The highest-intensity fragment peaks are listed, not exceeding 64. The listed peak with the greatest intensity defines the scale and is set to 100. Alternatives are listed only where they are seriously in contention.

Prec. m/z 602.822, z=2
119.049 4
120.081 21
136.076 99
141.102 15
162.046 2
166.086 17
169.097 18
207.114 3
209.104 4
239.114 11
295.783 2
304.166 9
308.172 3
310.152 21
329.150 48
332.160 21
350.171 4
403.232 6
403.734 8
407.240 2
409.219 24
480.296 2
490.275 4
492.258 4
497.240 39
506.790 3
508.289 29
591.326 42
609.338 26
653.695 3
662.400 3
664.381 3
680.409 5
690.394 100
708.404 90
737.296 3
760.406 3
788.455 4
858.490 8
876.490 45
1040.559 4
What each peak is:
y1	166.086
y2	329.150
y4	497.240
b2	239.114
b3	310.152
b4	409.219
b5	508.289
b6	609.338
b7	708.404
b8²⁺	403.232
b9	876.490
b5-H2O	490.275
b6-H2O	591.326
b7-H2O	690.394
b9-H2O	858.490
a5	480.296
a7	680.409
int(PA-CO)	141.102
int(PA)	169.097
int(HA)	209.104
int(HAV)	308.172
int(PAY)	332.160
int(HAVV)	407.240
immonium F	120.081
immonium Y	136.076
Candidates:
1. THAVVTVPAYF	almost certain
Mods: none | Molecular formula: C58H85N13O15 | Theoretical neutral mass: 1203.6288 Da | From protein: Endoplasmic reticulum chaperone BiP (HSPA5, P11021) | Location: 166-176 | Neutral mass: 1203.629 Da

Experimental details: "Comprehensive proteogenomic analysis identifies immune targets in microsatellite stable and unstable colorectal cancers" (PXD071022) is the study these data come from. Sample source (organism): Homo sapiens. Sample details: material: primary tumor tissue (colon); clinical group: colorectal adenocarcinoma; extract: HLA class I peptides (W6/32 immunoprecipitation). No protease was used to prepare these peptides. The experiment used Orbitrap Ascend as its mass spectrometer.